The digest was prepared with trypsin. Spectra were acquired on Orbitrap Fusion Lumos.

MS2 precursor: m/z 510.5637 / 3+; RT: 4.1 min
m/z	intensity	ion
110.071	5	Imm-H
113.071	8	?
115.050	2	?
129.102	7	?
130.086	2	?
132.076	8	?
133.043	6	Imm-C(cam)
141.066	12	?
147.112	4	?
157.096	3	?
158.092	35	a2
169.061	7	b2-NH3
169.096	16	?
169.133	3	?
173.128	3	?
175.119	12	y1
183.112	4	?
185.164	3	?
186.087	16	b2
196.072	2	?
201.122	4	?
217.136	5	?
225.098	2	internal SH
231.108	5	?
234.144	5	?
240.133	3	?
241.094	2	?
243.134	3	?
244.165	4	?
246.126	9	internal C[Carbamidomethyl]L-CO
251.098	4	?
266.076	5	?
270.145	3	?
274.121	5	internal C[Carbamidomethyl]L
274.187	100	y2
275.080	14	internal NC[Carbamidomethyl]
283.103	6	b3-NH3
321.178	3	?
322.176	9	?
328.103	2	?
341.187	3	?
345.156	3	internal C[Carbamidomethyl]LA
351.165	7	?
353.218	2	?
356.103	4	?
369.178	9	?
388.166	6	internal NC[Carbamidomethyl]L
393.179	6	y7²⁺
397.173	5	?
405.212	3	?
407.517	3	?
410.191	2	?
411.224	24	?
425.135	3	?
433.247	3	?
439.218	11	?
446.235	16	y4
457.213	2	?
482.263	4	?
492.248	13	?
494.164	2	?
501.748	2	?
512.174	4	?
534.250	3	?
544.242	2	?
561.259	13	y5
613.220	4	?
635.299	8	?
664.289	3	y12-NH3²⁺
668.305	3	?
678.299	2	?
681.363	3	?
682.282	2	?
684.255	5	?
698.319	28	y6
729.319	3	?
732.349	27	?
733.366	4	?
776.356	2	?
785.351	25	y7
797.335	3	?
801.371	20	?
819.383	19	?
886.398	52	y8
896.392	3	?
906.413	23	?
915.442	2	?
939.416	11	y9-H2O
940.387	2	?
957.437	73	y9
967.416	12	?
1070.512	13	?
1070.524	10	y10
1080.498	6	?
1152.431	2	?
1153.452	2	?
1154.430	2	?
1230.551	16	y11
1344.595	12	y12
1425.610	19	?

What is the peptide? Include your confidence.
1. NANC[Carbamidomethyl]LATSHDGDVR 0.99

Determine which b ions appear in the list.
b2.